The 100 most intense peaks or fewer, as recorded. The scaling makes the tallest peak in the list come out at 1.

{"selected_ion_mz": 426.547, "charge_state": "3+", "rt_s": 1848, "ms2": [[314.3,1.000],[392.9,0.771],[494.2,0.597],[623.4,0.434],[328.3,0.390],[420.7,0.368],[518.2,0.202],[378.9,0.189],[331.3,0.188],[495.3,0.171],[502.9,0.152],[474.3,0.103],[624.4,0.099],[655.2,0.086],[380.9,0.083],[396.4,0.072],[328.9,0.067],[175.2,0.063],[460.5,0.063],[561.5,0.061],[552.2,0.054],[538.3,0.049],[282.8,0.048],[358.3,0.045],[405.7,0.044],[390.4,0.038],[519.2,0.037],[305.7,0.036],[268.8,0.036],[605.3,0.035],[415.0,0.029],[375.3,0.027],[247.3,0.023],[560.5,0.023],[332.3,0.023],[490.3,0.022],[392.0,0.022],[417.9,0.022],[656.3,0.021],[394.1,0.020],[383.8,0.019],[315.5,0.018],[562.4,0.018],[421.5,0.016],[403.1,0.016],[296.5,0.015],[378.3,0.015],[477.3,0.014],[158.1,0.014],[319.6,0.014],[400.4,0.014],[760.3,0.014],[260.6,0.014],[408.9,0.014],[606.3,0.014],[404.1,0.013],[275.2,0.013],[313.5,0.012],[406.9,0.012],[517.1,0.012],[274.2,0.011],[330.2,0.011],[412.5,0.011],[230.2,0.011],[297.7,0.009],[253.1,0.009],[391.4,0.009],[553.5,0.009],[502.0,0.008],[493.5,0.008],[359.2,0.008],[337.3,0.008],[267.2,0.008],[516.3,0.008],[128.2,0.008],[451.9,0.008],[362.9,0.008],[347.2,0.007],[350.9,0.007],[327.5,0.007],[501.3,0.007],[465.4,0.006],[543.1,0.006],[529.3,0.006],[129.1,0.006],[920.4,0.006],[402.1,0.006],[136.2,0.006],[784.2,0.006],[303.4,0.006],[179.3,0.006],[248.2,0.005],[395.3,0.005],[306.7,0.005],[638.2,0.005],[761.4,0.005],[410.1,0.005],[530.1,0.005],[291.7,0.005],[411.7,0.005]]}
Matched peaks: 175.2 = y1 | 331.3 = y3 | 494.2 = y4 | 623.4 = y5 | 380.9 = y6²⁺ | 358.3 = b1 | 518.2 = b2 | 655.2 = b3 | 328.3 = b3²⁺ | 392.9 = b4²⁺ | 474.3 = b5²⁺ | 502.9 = b6²⁺ | 552.2 = b7²⁺ | 605.3 = y5-H2O | 490.3 = a2 | 420.7 = prec-H2O³⁺ | 359.2 = b1+i | 495.3 = y4+i | 519.2 = b2+i | 606.3 = y5-H2O+i | 624.4 = y5+i | 656.3 = b3+i
Rank 1: (+229.16)-QC(+57.02)HEYGVR
Match probability: 0.99
Molecular formula: C51[13C]4H85N16[15N]O16S; Explained intensity: 62%; Bond coverage: 7 of 7; Source protein: Flavo-diiron protein FprA1 (PAPYR_9607, A0ABQ8U812)

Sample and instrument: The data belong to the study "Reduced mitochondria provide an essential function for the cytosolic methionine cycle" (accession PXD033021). The sample was obtained from Paratrimastix pyriformis. The sample: material: cells; tmt channels: differential centrifugation subcellular fractions (LOPIT). For digestion, trypsin was used. Setup: Orbitrap Fusion, CID. Fragment tolerance: 0.5 m/z.